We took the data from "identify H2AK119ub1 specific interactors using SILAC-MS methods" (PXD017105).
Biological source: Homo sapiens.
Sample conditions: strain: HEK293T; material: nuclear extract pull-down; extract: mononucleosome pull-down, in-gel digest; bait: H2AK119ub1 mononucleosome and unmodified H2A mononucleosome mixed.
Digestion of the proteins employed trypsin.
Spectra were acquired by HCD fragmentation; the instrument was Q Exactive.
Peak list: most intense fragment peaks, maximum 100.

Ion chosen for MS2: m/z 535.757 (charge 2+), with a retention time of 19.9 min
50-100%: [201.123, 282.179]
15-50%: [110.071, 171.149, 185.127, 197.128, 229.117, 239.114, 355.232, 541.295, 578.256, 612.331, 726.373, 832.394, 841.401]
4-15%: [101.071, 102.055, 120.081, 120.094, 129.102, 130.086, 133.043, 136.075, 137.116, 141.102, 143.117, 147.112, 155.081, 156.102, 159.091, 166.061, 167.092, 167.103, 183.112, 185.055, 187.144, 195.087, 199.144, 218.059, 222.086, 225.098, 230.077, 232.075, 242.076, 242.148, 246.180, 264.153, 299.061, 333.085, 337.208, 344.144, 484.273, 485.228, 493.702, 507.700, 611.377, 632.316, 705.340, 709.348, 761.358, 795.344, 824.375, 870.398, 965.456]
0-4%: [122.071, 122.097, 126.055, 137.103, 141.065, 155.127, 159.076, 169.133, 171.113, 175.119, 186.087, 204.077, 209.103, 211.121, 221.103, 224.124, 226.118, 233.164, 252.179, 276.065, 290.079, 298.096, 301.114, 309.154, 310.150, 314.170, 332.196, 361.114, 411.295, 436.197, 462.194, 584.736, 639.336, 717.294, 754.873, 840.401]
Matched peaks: Imm-E (102.055) | Imm-H (110.071) | Imm-F (120.081) | Imm-W (159.091) | y(1) (185.127) | a(2) (211.121) | b(2)-18 (221.103) | b(2) (239.114) | b(3) (310.150) | y(2) (332.196) | y(7)(2+) (485.228) | y(4) (632.316) | y(5) (761.358) | y(6) (832.394)
Sequence: THAENWFR(+10.01) 0.85
Modifications: a heavy SILAC label on R8; Molecular formula: C42[13C]6H65N11[15N]4O13; Calculated mass: 1069.4969 Da; Matched intensity: 19%; Cleavages seen: 6 of 7; Measured neutral mass: 1069.499 Da; Stretches of unproven order: N5-W6